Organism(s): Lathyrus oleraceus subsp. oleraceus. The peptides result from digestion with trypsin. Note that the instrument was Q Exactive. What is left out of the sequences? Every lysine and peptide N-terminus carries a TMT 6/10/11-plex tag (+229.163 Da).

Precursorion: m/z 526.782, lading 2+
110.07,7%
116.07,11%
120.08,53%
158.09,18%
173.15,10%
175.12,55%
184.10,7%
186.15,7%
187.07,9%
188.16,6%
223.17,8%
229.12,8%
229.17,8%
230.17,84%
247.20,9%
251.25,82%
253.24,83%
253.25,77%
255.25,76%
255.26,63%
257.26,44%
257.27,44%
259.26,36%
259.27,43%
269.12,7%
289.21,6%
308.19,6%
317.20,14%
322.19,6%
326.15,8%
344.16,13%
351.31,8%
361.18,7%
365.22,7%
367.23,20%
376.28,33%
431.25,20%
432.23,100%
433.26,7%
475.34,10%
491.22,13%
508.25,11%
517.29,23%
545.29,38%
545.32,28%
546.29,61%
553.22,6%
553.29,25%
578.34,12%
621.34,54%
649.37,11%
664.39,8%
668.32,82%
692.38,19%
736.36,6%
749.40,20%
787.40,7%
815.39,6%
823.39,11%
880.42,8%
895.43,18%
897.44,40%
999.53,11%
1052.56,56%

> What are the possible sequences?
SDIFGER
Estimated confidence: 0.99
Lower-ranked matches: nothing close

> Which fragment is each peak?
432.23 = b2, 230.17 = intact tag, 1052.56 = prec, 175.12 = y1, 621.34 = y5, 120.08 = immonium F, 545.32 = b3, 749.40 = b5, 692.38 = b4, 158.09 = y1-NH3, 317.20 = b1, 491.22 = y4-NH3, 344.16 = y3-NH3, 508.25 = y4, 664.39 = a4, 361.18 = y3, 289.21 = a1, 736.36 = y6